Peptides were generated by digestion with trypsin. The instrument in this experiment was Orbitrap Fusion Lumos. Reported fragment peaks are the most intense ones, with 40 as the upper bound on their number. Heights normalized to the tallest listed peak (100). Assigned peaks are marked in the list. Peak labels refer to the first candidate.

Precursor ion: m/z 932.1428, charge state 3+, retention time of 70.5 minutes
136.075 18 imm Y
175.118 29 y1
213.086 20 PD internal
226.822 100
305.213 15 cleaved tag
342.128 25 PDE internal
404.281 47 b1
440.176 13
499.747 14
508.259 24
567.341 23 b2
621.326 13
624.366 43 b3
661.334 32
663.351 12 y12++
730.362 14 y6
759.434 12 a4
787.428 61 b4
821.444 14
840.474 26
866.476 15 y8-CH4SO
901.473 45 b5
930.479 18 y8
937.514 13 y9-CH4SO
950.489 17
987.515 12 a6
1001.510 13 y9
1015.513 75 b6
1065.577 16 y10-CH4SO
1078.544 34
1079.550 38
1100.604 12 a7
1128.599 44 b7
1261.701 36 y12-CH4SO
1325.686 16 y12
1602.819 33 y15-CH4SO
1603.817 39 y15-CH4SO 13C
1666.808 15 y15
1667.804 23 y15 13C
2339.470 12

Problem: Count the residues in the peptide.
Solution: Residue count: 22.

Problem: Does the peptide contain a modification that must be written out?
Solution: Yes, namely a TMTpro tag on the N-terminus and oxidation on M18.

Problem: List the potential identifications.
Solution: [TMTpro]-VYGYNNIPDEPVQASLIM[Oxidation]GTHR [very high]

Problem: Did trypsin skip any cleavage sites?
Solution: There are none.

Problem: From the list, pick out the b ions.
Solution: b1, b2, b3, b4, b5, b6 and b7.

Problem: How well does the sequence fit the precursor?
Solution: Theoretical m/z 932.1433; mass error -0.5 ppm.

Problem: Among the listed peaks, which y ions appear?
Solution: y1, y6, y8, y9, y12 and y15.